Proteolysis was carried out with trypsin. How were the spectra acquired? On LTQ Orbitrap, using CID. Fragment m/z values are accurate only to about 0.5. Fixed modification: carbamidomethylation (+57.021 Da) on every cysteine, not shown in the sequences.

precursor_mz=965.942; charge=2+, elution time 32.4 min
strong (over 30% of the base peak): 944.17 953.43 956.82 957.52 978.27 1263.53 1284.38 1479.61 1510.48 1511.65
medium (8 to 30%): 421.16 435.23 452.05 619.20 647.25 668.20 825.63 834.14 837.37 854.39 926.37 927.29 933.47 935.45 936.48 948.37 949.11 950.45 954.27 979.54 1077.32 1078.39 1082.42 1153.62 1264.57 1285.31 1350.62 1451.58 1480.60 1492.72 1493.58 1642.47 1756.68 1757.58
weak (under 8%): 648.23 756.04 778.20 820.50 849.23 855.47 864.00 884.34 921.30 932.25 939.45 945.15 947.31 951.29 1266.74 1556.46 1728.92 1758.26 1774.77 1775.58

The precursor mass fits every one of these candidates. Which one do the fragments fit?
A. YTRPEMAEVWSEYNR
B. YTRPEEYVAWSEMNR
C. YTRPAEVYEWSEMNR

Answer: A
The b and y ion matches total 22 for A, 12 for B and 10 for C.

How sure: firm
Ions assigned: 1510.48 is y12, 956.82 is prec-H2O²⁺, 1511.65 is y12 iso1, 1479.61 is b12, 1284.38 is y10, 978.27 is b8, 1263.53 is b10, 953.43 is y7, 1480.60 is b12 iso1, 1077.32 is b9, 1756.68 is b14, 647.25 is b5, 854.39 is y6, 1285.31 is y10 iso1, 1153.62 is y9, 452.05 is y3, 1082.42 is y8, 837.37 is y6-NH3, 421.16 is b3, 435.23 is y3-NH3, 954.27 is y7 iso1, 1350.62 is b11, 1078.39 is b9 iso1, 1451.58 is a12, 950.45 is a8, 1492.72 is y12-H2O, 1757.58 is b14 iso1, 1264.57 is b10 iso1, 1642.47 is b13, 936.48 is y7-NH3, 935.45 is y7-H2O, 619.20 is a5, 668.20 is y5, 834.14 is y13²⁺, 1493.58 is y12-H2O iso1, 855.47 is y6 iso1, 884.34 is y14²⁺, 778.20 is b6, 849.23 is b7, 756.04 is y12²⁺, 648.23 is b5 iso1